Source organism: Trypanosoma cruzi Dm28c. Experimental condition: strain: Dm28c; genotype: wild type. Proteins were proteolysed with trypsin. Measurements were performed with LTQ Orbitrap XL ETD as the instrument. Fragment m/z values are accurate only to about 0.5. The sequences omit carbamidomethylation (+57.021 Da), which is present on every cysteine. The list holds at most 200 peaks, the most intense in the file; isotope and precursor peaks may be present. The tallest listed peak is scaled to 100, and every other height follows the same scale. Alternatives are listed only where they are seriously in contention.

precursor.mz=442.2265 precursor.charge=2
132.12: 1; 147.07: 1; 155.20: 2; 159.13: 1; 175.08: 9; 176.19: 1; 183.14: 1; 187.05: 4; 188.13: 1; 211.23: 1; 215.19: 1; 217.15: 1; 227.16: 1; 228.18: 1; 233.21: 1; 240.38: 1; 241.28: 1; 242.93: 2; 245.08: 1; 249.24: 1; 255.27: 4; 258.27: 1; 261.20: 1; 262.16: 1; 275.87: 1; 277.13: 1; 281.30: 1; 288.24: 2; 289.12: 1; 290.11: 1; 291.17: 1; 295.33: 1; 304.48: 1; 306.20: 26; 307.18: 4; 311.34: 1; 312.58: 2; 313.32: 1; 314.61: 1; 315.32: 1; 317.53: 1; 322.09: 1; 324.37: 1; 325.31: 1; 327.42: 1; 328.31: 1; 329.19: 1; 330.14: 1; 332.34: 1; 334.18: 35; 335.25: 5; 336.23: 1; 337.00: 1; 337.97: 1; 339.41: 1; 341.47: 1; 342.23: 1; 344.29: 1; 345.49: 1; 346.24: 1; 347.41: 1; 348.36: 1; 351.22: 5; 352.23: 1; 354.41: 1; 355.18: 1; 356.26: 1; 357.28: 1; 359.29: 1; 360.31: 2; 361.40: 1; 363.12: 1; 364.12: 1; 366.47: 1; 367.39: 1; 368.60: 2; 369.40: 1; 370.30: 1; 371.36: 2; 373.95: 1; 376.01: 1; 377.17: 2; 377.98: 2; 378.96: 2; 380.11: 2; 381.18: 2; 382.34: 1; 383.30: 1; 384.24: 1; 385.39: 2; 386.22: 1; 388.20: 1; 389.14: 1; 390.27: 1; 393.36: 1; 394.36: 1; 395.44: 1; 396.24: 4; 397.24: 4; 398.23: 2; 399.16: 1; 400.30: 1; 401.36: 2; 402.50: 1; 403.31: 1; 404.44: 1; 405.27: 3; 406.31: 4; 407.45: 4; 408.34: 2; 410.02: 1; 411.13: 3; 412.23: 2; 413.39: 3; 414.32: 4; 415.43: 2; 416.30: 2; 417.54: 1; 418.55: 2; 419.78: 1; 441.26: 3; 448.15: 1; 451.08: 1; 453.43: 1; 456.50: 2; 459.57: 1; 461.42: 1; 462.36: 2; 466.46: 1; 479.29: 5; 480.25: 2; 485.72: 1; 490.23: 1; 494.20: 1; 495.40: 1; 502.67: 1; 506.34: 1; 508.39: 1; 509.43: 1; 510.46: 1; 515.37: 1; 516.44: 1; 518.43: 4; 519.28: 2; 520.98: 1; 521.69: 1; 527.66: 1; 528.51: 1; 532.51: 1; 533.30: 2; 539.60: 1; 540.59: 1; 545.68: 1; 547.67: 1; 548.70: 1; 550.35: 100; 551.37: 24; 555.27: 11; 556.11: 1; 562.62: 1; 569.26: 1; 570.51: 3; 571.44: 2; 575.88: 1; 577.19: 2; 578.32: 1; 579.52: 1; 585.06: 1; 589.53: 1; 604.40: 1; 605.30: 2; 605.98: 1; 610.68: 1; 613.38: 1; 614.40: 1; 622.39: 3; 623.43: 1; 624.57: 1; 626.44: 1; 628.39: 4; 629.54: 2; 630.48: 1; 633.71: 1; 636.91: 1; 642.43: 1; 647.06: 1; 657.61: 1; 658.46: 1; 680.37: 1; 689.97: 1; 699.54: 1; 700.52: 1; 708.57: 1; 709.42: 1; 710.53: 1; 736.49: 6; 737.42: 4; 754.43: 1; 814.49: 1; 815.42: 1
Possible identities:
  FWAQFGK (0.98)
Modified residues: none; Chemical formula: C45H58N10O9; Theoretical neutral mass: 882.4388 Da; Backbone bonds with an ion: 5 of 6; Taxon: Trypanosoma cruzi; Neutral mass: 882.438 Da; Residues the ladder does not order: F5-G6
Matched peaks: a2 at 306.20; b2 at 334.18; y3 at 351.22; y3 M+1 at 352.23; b3 at 405.27; y4 at 479.29; y4 M+1 at 480.25; y5 at 550.35; y5 M+1 at 551.37; y6 at 736.49; b6 at 737.42